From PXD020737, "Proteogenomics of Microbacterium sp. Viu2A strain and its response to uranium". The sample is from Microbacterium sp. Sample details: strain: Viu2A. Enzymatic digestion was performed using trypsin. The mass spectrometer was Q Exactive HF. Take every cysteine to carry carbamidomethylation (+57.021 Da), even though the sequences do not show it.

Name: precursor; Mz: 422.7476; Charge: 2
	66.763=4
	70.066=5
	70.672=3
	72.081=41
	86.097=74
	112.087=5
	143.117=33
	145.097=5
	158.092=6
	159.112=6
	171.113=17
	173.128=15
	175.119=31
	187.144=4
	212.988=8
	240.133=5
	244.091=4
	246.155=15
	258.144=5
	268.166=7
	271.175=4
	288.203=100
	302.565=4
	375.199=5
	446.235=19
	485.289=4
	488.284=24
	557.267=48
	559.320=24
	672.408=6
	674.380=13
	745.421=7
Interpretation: VASVAELR
Probability correct: 0.99
Calculated mass: 843.4814 Da | Neutral mass: 843.481 Da | Residues whose order the peaks leave open: A5-E6
Fragment annotation: y1+ +R 175.12 | y2+ +L 288.20 | y4+ +AE 488.28 | y6+ +SV 674.38 | y7+ +A 745.42 | b2+ +VA 171.11 | b3+ +S 258.14 | y1-NH3+ 158.09 | y2-NH3+ 271.18 | b3-H2O+ 240.13 | a2+ 143.12 | immonium V 72.08 | immonium L/I 86.10 | immonium R-NH3 112.09